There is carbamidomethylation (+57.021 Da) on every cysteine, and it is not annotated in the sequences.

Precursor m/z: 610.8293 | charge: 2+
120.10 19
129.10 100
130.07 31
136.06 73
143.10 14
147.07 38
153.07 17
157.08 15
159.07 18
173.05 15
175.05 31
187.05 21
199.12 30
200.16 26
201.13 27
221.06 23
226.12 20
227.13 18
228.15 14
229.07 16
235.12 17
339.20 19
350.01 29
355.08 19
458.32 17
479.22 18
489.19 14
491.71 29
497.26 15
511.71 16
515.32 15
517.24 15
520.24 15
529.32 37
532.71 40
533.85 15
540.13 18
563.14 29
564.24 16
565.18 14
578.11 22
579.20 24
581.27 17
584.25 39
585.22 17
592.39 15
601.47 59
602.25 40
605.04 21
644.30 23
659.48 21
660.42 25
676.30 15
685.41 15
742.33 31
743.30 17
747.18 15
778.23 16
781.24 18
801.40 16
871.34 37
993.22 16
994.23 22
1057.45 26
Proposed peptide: YGEEGTPLKVK
Match probability: 0.99
Modifications: none; Calculated monoisotopic mass: 1219.6449 Da; Intensity explained: 25%; Cleavages seen: 7 of 10; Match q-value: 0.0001; Protein's organism: Drosophila melanogaster; Order not fixed by the main ion series: P7-V10
Ion assignments: p-H2O 2+ (601.47), y5 (584.25), y1 (147.07), y8 (871.34), y10 2+ (529.32), y7 (742.33), b3 (350.01), y10 (1057.45), b2 (221.06), y7 M+1 (743.30), y5 M+1 (585.22), y2-NH3 (229.07), y6 (685.41)

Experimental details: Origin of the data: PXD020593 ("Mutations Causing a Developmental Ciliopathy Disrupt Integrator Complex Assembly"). Organisms in this study: Drosophila melanogaster and Homo sapiens. Conditions of this sample: strain: S2. Cleavage enzyme: trypsin. The instrument was Orbitrap Fusion. Fragment masses are of low resolution, good to about 0.5 m/z.